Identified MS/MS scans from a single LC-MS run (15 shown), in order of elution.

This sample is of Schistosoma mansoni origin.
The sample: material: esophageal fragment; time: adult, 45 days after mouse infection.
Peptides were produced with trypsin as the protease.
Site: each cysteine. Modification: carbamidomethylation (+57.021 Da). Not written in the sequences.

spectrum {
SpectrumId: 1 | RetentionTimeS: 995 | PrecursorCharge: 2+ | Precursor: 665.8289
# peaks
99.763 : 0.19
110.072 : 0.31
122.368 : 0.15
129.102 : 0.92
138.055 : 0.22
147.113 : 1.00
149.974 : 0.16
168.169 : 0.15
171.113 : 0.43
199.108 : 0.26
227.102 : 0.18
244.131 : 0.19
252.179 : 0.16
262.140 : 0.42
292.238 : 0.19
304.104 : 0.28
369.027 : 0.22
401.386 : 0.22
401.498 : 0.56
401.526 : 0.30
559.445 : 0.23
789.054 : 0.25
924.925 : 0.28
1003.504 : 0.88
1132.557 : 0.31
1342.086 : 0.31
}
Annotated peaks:
129.102	y1-18
147.113	y1
171.113	a2
199.108	b2
244.131	y2-18
262.140	y2
1003.504	y8
1132.557	y9
Shortlist: {"TPENEKQEIDK": "90%"}
PTMs: none
Molecular formula: C55H91N15O23
Bonds covered: 4 of 10

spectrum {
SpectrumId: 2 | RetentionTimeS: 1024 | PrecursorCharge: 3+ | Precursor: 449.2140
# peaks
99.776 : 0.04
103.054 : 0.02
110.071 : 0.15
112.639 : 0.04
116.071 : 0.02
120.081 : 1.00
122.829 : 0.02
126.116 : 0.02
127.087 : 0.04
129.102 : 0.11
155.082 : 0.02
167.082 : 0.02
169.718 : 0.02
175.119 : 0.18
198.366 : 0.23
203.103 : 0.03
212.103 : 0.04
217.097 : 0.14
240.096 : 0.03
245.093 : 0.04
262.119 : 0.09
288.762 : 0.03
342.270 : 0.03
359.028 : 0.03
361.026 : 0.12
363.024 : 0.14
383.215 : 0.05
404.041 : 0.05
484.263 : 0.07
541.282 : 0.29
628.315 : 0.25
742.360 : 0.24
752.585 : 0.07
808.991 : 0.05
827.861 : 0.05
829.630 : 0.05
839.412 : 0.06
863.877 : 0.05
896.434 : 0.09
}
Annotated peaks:
110.071	imm(H)
120.081	imm(F)
127.087	internal GP-28
155.082	internal GP
175.119	y1
212.103	internal PN
245.093	b2-17
262.119	b2
383.215	y3
484.263	y4
541.282	y5
628.315	y6
742.360	y7
839.412	y8
896.434	y9
Shortlist: {"FNSTGPNSGTAHR": "99%"}
PTMs: none
Molecular formula: C55H84N20O20
Bonds covered: 9 of 12
Protein match: Putative 4.1 G protein (A0A3Q0KRX1)
Location: 60-72
Taxon: Schistosoma mansoni

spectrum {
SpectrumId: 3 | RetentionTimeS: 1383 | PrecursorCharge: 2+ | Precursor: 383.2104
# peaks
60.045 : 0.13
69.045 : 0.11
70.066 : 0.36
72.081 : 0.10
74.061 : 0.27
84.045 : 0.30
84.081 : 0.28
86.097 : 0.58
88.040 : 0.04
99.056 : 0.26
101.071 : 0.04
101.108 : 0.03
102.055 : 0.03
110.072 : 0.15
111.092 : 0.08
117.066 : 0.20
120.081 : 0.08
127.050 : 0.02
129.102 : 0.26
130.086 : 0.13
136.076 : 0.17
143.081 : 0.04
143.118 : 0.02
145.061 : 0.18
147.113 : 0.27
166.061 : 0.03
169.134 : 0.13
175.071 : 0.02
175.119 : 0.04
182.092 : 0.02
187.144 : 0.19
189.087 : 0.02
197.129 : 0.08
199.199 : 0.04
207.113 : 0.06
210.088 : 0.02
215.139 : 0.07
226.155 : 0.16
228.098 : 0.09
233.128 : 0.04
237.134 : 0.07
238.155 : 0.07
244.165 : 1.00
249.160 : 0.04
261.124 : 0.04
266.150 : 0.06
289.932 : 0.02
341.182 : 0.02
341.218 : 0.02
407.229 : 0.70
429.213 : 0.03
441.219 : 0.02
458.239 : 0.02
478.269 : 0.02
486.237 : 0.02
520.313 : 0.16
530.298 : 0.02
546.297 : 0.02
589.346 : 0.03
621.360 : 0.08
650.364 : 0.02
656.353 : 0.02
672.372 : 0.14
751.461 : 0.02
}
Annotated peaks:
60.045	imm(S)
70.066	imm(P)
74.061	imm(T)
84.081	imm(K-17)
86.097	imm(L/I)
101.108	imm(K)
117.066	a2
127.050	b2-18
129.102	y1-18
130.086	y1-17
136.076	imm(Y)
145.061	b2
147.113	y1
187.144	internal TI-28
189.087	internal ST
197.129	internal TI-18
215.139	internal TI
226.155	y2-18
228.098	b3-18
233.128	internal YP-28
244.165	y2
261.124	internal YP
341.182	b4-18
407.229	y3
520.313	y4
621.360	y5
Shortlist: {"GSTIYPK": "99%"}
PTMs: none
Molecular formula: C35H56N8O11
Bonds covered: 5 of 6

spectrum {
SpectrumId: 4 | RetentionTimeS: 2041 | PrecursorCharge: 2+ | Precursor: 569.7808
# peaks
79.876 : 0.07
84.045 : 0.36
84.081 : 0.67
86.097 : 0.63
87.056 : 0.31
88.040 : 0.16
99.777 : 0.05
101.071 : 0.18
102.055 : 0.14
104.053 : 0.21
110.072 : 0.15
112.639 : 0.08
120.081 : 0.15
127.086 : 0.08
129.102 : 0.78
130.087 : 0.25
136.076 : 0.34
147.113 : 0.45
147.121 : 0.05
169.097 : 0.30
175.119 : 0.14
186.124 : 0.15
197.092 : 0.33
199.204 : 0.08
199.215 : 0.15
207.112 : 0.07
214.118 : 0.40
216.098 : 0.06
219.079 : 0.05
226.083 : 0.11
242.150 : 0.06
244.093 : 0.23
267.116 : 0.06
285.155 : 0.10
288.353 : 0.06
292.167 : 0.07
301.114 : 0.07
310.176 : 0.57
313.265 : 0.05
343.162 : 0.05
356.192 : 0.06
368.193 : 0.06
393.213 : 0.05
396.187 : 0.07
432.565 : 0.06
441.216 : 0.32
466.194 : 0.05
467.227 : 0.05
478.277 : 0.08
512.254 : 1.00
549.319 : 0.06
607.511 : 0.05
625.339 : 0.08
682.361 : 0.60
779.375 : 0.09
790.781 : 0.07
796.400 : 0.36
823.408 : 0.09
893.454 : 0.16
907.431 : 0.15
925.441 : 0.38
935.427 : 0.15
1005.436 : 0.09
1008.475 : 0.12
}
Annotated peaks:
84.045	imm(E-18)
84.081	imm(K-17)
86.097	imm(L/I)
87.056	imm(N)
102.055	imm(E)
104.053	imm(M)
129.102	y1-18
130.087	y1-17
136.076	imm(Y)
147.113	y1
186.124	a2
197.092	b2-17
214.118	b2
216.098	internal NE-28
226.083	internal NE-18
242.150	internal GIA
244.093	internal NE
285.155	internal NGI
292.167	y2-18
301.114	internal ENG
310.176	y2
343.162	b3
356.192	internal NGIA
441.216	y3
512.254	y4
625.339	y5
682.361	y6
779.375	y7-17
796.400	y7
907.431	y8-18
925.441	y8
Shortlist: {"VNENGIAMYK": "99%"}
PTMs: none
Molecular formula: C49H79N13O16S
Bonds covered: 8 of 9
Protein match: Putative methionyl-tRNA synthetase (G4V705)
Location: 264-273
Taxon: Schistosoma mansoni

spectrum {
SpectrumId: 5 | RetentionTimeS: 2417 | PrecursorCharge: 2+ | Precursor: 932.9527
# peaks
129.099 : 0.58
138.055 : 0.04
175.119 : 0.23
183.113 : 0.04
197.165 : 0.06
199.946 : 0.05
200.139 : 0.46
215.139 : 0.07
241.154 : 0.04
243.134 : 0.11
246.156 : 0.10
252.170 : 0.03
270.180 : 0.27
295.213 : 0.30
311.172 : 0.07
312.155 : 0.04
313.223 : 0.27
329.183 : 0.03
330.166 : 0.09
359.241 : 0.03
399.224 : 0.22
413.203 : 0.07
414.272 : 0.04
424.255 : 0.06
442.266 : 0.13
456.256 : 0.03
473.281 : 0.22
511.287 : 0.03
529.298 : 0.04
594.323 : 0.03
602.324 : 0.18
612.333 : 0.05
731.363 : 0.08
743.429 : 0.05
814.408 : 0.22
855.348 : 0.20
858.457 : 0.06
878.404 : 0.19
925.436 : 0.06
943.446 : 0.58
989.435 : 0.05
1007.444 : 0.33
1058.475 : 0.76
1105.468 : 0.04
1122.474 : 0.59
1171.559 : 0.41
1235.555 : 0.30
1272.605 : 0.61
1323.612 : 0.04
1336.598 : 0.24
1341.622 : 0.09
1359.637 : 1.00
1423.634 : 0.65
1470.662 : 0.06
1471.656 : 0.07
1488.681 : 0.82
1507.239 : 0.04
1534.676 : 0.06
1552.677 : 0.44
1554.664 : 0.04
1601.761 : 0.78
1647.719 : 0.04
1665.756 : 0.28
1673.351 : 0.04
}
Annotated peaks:
175.119	y1
183.113	b2-17
200.139	b2
215.139	internal TL
243.134	internal LE
246.156	y2
295.213	b3-18
312.155	internal LES-18
313.223	b3
330.166	internal LES
359.241	y3
414.272	a4
424.255	b4-18
442.266	b4
456.256	y4-17
473.281	y4
511.287	b5-18
529.298	b5
602.324	y5
612.333	b6-18
731.363	y6
743.429	b7
814.408	y7-64
858.457	b8
878.404	y7
943.446	y8-64
989.435	y8-18
1007.444	y8
1058.475	y9-64
1122.474	y9
1171.559	y10-64
1235.555	y10
1272.605	y11-64
1336.598	y11
1359.637	y12-64
1423.634	y12
1488.681	y13-64
1534.676	y13-18
1552.677	y13
1601.761	y14-64
1665.756	y14
Shortlist: {"AKLESTLDEM(ox)EENLAR": "99%"}
PTMs: oxidation on M10
Molecular formula: C76H129N21O31S
Bonds covered: 14 of 15

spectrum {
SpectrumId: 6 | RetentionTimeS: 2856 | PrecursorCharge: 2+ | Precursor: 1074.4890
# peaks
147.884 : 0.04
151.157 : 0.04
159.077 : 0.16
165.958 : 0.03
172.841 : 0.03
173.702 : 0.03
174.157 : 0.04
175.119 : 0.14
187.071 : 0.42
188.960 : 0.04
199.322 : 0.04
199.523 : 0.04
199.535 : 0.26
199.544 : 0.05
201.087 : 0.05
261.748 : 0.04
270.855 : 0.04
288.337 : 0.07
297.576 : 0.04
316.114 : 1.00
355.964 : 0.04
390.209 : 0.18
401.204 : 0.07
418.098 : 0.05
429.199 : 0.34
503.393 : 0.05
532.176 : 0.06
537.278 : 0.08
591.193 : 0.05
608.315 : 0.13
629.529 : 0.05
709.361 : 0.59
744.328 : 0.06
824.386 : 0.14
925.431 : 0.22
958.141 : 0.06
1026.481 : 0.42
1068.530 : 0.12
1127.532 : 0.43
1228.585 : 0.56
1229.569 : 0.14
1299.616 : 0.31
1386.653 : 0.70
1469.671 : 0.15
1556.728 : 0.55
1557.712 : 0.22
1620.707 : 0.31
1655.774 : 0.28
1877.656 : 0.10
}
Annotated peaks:
159.077	a2
175.119	y1
187.071	b2
201.087	internal AE
316.114	b3
390.209	y4
401.204	a4
429.199	b4
537.278	y5
608.315	y6
709.361	y7
744.328	b7-18
824.386	y8
925.431	y9
1026.481	y10
1127.532	y11
1228.585	y12
1299.616	y13
1386.653	y14
1620.707	y16
Shortlist: {"DAEIVSM(ox)SATTTTDTAFGSAR": "99%"}
PTMs: oxidation on M7
Molecular formula: C87H142N24O37S
Bonds covered: 16 of 20

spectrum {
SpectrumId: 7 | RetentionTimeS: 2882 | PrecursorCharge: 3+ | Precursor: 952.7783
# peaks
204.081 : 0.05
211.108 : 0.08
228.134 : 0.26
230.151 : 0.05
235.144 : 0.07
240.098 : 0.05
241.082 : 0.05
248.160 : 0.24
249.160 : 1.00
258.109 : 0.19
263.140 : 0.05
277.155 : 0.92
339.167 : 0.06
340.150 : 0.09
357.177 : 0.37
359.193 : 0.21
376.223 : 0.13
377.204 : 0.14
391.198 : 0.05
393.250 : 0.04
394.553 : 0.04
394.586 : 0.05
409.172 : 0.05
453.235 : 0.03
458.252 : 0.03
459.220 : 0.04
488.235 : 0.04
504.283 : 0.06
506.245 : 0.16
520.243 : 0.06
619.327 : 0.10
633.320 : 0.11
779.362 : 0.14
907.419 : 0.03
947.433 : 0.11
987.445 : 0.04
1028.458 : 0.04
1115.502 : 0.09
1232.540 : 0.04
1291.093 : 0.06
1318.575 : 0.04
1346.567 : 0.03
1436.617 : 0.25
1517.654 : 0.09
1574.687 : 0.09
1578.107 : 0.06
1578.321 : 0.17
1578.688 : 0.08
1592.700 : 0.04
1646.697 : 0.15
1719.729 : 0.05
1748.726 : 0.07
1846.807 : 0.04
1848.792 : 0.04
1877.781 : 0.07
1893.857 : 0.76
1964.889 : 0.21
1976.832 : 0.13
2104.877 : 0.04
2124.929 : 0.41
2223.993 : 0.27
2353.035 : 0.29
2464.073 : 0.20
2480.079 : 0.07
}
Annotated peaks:
228.134	internal VQ
230.151	y2-18
235.144	internal YV-28
240.098	internal QE-18
248.160	y2
249.160	a2
258.109	internal QE
263.140	internal YV
277.155	b2
339.167	internal VQE-18
357.177	internal VQE
359.193	y3-18
376.223	b3
377.204	y3
391.198	internal YVQ
458.252	internal PGFR
488.235	y4-18
504.283	b4
506.245	y4
520.243	internal YVQE
619.327	y5
633.320	b5
779.362	y6
907.419	y7
947.433	y16^2
1232.540	y21-17^2
1436.617	y12
1592.700	y13
1893.857	y16
1964.889	y17
2124.929	y18
2223.993	y19
2353.035	y20
2464.073	y21-17
Shortlist: {"LYVQEVCAPGFRPCGSQQCLEETK": "99%"}
PTMs: only the fixed ones
Molecular formula: C121H190N34O40S3
Bonds covered: 15 of 23

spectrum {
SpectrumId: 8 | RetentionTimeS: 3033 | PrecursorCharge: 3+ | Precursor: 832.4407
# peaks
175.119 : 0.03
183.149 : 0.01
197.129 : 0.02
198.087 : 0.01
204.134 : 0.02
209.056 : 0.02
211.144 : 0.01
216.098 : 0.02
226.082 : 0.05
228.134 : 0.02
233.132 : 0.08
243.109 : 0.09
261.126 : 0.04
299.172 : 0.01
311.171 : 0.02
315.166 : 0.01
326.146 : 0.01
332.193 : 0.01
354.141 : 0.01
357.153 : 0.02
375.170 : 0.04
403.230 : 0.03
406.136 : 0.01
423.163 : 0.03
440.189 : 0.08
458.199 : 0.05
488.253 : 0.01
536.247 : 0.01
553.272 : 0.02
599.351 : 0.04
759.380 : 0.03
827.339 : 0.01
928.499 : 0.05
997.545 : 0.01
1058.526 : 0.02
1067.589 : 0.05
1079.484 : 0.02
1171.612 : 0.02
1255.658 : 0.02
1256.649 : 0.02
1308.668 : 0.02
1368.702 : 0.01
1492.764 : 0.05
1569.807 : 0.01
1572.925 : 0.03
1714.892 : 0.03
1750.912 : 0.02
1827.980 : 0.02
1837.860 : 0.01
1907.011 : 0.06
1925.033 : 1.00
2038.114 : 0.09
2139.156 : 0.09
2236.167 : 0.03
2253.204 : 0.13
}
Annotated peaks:
175.119	y1
183.149	internal IP-28
198.087	internal NT-18
211.144	internal IP
216.098	internal NT
226.082	b2-17
228.134	internal NI
243.109	b2
315.166	internal SNI
357.153	b3
440.189	b4-18
458.199	b4
553.272	b5-18
928.499	y8
1255.658	y11-17
1569.807	y14-17
1714.892	y15
1827.980	y16
1907.011	y17-18
1925.033	y17
2038.114	y18
2139.156	y19
2236.167	y20-17
2253.204	y20
Shortlist: {"NQNTIPIQSNITSRPLATNAWR": "90%"}
PTMs: none
Molecular formula: C107H175N35O34
Bonds covered: 8 of 21
Protein match: TIR domain-containing protein (A0A5K4F3K7)
Location: 287-308
Taxon: Schistosoma mansoni

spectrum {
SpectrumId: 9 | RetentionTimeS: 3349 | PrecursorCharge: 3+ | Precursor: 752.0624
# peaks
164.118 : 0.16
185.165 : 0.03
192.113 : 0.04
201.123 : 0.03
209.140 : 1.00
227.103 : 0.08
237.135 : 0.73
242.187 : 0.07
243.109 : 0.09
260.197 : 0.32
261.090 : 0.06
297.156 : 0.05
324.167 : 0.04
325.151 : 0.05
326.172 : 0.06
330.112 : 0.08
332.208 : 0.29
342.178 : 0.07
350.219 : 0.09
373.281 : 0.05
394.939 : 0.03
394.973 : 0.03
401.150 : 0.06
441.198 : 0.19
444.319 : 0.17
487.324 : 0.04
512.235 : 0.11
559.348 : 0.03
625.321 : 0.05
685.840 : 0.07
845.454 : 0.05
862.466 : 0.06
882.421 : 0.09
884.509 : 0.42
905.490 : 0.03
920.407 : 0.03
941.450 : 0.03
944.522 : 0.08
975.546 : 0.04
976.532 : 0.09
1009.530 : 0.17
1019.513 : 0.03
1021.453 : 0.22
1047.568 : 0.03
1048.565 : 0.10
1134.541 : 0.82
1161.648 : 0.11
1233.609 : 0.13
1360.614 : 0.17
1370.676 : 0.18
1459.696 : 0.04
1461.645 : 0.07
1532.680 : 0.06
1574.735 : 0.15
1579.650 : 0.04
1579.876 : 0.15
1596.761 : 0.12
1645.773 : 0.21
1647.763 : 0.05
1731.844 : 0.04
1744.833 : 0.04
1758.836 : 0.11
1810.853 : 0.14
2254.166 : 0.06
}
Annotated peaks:
209.140	a2
227.103	internal PE
237.135	b2
242.187	y2-18
260.197	y2
326.172	internal PEV
332.208	b3-18
350.219	b3
373.281	y3
441.198	internal DPEV
444.319	y4
512.235	internal PEVDA
559.348	y5
625.321	internal PEVDAI
685.840	b12^2
884.509	y8
941.450	b17^2
1009.530	y18^2
1370.676	b12
1596.761	b14
1810.853	b16
2254.166	p
Shortlist: {"HVLTGYGERLEDPEVDAILK": "90%"}
PTMs: none
Molecular formula: C100H160N26O33
Bonds covered: 8 of 19

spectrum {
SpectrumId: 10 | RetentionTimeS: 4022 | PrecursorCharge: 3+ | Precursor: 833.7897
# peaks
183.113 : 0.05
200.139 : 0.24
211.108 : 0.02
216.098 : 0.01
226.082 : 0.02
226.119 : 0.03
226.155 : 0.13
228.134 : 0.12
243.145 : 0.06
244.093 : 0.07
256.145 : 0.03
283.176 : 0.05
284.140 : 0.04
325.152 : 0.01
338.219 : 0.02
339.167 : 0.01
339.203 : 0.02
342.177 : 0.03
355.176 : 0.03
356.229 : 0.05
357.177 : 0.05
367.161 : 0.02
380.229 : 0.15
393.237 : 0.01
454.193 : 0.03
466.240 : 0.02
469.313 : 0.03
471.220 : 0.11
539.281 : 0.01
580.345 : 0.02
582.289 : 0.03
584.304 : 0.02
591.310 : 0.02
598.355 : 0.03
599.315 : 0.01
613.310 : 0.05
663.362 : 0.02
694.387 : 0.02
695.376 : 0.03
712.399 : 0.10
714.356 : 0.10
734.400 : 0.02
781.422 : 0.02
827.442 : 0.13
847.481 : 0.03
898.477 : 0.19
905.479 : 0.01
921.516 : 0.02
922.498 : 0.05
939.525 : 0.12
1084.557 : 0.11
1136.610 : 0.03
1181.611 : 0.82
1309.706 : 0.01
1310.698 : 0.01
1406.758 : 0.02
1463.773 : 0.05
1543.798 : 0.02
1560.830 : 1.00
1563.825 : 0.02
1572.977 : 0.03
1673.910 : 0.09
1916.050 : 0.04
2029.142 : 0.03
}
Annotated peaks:
200.139	a2
211.108	b2-17
216.098	internal NE-28
226.082	internal NE-18
226.155	internal PK
228.134	b2
243.145	internal NK
244.093	internal NE
256.145	internal PW-28
283.176	internal GPK
284.140	internal PW
325.152	b3-17
339.167	internal LNE-18
342.177	b3
355.176	internal PWA
356.229	internal INK
357.177	internal LNE
380.229	internal PGPK
454.193	b4-17
466.240	y4
469.313	internal INKI
471.220	b4
584.304	b5
591.310	y10^2
613.310	y5
663.362	internal PGPKPW
695.376	y12-17^2
714.356	y6
827.442	y7
898.477	y8
921.516	b8-18
922.498	b8-17
939.525	b8
1084.557	y9
1136.610	y20^2
1181.611	y10
1309.706	y11
1406.758	y12
1463.773	y13
1543.798	y14-17
1560.830	y14
1673.910	y15
1916.050	y17
2029.142	y18
Shortlist: {"NLNEINKIPGPKPWALTFSFGR": "98%"}
PTMs: none
Molecular formula: C117H179N31O30
Bonds covered: 16 of 21
Protein match: Fructose-bisphosphate aldolase (P53442)
Location: 283-304
Taxon: Schistosoma mansoni

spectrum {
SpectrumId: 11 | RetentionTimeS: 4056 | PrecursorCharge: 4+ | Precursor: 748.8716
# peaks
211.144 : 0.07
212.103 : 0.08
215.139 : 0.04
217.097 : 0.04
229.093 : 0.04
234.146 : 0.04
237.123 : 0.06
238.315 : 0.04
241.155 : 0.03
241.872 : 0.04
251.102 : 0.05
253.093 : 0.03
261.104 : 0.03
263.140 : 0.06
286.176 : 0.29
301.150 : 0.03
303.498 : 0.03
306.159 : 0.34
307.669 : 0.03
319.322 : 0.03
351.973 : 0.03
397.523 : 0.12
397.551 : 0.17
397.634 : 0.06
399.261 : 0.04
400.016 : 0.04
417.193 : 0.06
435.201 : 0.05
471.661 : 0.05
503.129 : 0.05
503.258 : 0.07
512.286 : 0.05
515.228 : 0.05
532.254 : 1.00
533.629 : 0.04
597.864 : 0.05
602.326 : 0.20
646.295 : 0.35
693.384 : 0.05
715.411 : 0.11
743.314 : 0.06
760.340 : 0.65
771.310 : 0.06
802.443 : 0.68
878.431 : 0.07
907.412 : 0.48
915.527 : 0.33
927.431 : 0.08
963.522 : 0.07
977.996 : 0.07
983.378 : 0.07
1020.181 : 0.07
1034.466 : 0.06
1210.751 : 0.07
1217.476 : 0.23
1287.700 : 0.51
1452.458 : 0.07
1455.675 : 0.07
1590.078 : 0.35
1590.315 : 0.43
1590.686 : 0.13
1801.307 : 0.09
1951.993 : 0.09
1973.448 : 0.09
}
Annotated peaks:
286.176	b3
306.159	y2
399.261	b4
417.193	y3-18
435.201	y3
515.228	y4-17
532.254	y4
646.295	y5
743.314	y6-17
760.340	y6
907.412	y7
Shortlist: {"TAIITYHDIGTNHTSFLSLFNNPEMR": "90%"}
PTMs: none
Molecular formula: C133H202N36O41S
Bonds covered: 8 of 25

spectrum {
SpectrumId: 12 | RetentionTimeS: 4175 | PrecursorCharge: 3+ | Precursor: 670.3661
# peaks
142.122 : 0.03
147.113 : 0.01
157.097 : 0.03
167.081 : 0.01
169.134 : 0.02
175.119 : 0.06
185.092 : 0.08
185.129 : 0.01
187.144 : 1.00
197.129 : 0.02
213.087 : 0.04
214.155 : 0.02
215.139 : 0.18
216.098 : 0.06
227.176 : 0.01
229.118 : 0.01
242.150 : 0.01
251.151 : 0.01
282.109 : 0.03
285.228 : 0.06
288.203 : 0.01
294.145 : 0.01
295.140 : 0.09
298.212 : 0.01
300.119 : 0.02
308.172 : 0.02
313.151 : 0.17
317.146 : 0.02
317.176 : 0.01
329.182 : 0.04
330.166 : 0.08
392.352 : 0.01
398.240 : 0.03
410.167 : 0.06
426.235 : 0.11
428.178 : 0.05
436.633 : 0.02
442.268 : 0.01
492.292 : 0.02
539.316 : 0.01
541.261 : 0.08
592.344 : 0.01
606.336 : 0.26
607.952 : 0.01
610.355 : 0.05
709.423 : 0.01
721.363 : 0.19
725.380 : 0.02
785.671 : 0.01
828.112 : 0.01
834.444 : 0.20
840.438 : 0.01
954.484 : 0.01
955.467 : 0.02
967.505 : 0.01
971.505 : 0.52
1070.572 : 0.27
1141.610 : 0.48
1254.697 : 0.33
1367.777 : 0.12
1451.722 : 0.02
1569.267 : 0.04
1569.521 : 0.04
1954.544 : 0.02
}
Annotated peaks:
157.097	internal PS-28
167.081	internal PS-18
175.119	y1
185.092	internal PS
185.129	internal IA
187.144	a2
197.129	b2-18
213.087	internal DP
214.155	internal QI-28
215.139	b2
216.098	internal SQ
227.176	internal II
229.118	internal LD
242.150	internal QI
251.151	internal HI
282.109	internal DPS-18
288.203	y2
295.140	internal PSQ-18
298.212	internal IIA
300.119	internal DPS
308.172	internal AVH
313.151	internal PSQ
329.182	internal SQI
330.166	b3
426.235	internal PSQI
428.178	internal DPSQ
442.268	internal SQII
492.292	y4
539.316	internal PSQII
606.336	y5
610.355	internal PSQIIA
721.363	y6
834.444	y7
954.484	y8-17
971.505	y8
1070.572	y9
1141.610	y10
1254.697	y11
1367.777	y12
Shortlist: {"TLDPSQIIAVHIDNGFLR": "99%"}
PTMs: none
Molecular formula: C90H145N25O27
Bonds covered: 13 of 17
Protein match: GMP synthase (glutamine-hydrolyzing) (G4M0Y0)
Location: 235-252
Taxon: Schistosoma mansoni

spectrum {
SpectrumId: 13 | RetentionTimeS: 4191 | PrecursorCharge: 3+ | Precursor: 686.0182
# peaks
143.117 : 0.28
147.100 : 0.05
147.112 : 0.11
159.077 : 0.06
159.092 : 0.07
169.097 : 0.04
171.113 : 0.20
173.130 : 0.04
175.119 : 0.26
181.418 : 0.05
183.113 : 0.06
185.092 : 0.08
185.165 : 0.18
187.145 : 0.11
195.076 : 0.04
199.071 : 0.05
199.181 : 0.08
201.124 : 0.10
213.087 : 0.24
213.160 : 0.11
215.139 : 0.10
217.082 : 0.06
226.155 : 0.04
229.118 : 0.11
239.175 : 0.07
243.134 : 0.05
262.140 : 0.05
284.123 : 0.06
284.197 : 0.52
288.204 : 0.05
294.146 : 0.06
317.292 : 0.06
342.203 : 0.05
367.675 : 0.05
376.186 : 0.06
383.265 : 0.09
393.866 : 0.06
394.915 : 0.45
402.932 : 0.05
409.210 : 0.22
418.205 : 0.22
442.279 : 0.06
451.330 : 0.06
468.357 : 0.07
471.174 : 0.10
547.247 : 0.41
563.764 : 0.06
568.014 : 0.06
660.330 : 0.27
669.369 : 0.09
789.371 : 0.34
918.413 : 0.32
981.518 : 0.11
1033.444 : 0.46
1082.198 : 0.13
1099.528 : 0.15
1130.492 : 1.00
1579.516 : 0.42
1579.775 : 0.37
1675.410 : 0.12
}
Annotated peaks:
143.117	a2
171.113	b2
175.119	y1
185.092	internal PD-28
185.165	internal LV-28
199.071	internal DT-18
201.124	internal LD-28
213.087	internal PD
213.160	internal LV
215.139	internal EL-28
217.082	internal DT
229.118	internal LD
243.134	internal EL
284.197	b3
342.203	internal ILD
383.265	b4
418.205	y3
471.174	internal PDEE
547.247	y4
660.330	y5
789.371	y6
918.413	y7
1033.444	y8
1130.492	y9
Shortlist: {"GLLVILDTTPDEELENER": "99%"}
PTMs: none
Molecular formula: C88H146N22O34
Bonds covered: 11 of 17
Protein match: Isoleucine--tRNA ligase, cytoplasmic (A0A3Q0KEX5)
Location: 1030-1047
Taxon: Schistosoma mansoni

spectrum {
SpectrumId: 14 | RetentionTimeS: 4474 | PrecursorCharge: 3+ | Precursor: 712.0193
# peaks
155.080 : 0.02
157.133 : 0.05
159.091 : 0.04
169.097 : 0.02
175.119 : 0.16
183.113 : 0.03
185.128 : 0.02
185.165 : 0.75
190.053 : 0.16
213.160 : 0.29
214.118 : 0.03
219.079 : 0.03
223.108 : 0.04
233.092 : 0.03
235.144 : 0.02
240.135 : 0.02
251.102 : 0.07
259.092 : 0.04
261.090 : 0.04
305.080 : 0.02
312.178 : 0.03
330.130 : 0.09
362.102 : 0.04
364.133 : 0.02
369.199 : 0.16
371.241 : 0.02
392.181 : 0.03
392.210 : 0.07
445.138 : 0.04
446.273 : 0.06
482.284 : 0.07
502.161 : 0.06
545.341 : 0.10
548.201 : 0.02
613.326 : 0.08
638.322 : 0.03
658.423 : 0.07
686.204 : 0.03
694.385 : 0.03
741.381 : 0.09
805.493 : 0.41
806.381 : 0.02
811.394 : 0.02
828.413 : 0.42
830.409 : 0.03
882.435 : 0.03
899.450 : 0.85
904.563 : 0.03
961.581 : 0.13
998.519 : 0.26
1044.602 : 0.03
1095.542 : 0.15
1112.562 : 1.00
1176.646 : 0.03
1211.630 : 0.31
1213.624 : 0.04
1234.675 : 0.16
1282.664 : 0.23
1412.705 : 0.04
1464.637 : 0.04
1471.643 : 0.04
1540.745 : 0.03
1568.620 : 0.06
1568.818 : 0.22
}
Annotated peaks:
175.119	y1
185.165	a2
213.160	b2
214.118	internal VN
219.079	internal SM
223.108	internal YS-28
233.092	internal YS-18
251.102	internal YS
259.092	internal EE
261.090	internal ME
312.178	y2
330.130	internal EEA
369.199	y3
482.284	y4
613.326	y5
741.381	y6
811.394	y7-17
828.413	y7
899.450	y8
998.519	y9
1095.542	y10-17
1112.562	y10
1211.630	y11
1282.664	y12
1540.745	y14
Shortlist: {"IVYSMEEAVNVASQMLGHR": "99%"}
PTMs: none
Molecular formula: C91H148N26O29S2
Bonds covered: 14 of 18
Protein match: Succinate--CoA ligase [ADP-forming] subunit beta, mitochondrial (A0A3Q0KS94)
Location: 105-123
Taxon: Schistosoma mansoni

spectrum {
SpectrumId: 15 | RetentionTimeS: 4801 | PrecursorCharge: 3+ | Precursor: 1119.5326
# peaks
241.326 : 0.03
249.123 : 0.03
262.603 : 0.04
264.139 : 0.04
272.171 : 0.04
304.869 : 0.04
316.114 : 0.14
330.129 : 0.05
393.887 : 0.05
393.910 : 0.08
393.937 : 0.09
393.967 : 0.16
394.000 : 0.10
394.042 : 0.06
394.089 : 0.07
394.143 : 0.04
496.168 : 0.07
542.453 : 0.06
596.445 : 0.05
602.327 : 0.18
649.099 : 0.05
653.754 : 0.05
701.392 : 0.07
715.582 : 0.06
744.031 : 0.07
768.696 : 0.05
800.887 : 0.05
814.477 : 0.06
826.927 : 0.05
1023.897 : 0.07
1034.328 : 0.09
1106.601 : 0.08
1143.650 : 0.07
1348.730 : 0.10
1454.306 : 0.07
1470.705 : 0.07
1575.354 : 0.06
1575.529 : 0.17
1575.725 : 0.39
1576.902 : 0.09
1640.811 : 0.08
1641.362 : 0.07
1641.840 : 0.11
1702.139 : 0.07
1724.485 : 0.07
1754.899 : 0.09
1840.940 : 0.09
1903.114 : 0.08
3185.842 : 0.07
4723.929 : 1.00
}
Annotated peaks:
272.171	y2
330.129	b3
602.327	y5
701.392	y6
814.477	y7
1348.730	y11
1640.811	y13
1840.940	y15
Shortlist: {"(ac)-SAEDCENELLALESIYEDKYQLVQTTPR": "90%"}
PTMs: acetylation on the N-terminus
Molecular formula: C144H226N36O54S
Bonds covered: 8 of 27
Protein match: RWD domain-containing protein (A0A5K4EZI6)
Location: 2-29
Taxon: Schistosoma mansoni